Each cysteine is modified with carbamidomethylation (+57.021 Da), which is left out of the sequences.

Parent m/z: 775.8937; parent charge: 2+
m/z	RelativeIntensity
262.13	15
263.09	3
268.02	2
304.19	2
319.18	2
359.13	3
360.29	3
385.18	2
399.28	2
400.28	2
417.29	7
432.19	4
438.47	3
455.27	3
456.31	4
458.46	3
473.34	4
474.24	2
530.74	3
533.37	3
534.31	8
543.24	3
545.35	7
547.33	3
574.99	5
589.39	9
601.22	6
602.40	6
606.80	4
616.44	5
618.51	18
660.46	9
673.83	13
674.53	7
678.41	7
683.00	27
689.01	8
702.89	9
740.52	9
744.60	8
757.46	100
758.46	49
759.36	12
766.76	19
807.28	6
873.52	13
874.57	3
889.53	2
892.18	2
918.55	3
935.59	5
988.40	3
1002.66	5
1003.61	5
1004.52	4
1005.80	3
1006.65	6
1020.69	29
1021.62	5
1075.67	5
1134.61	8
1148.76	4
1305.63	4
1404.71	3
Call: ADESKFEQAKGNVK (99%)
Chemical formula: C66H107N19O24
Precursor mass error: -0.5 ppm
Matched intensity: 45%
Bonds covered: 13 of 13
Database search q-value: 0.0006
Assigned peaks: 1020.69 y9, 683.00 y12++, 766.76 p-H2O++, 618.51 y11++, 673.83 y12-H2O++, 873.52 y8, 660.46 b6-H2O, 740.52 y13++, 702.89 b13++, 1134.61 b10, 744.60 y7, 417.29 y4, 678.41 b6, 545.35 y5, 807.28 b7, 1002.66 y9-H2O, 1021.62 y9 isotope, 935.59 b8, 574.99 y10++, 616.44 y6, 1148.76 y10, 1305.63 b12, 1404.71 b13, 988.40 b9-H2O, 918.55 b8-NH3, 874.57 y8 isotope, 360.29 y3, 385.18 b4-H2O, 400.28 y4-NH3, 399.28 y4-H2O

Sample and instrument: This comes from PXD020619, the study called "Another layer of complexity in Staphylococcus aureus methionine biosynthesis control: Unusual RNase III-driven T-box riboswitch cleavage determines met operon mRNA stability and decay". Organism: Staphylococcus aureus subsp. aureus str. Newman. Digestion protease: trypsin. The fragment scans are low resolution (about ±0.5 m/z).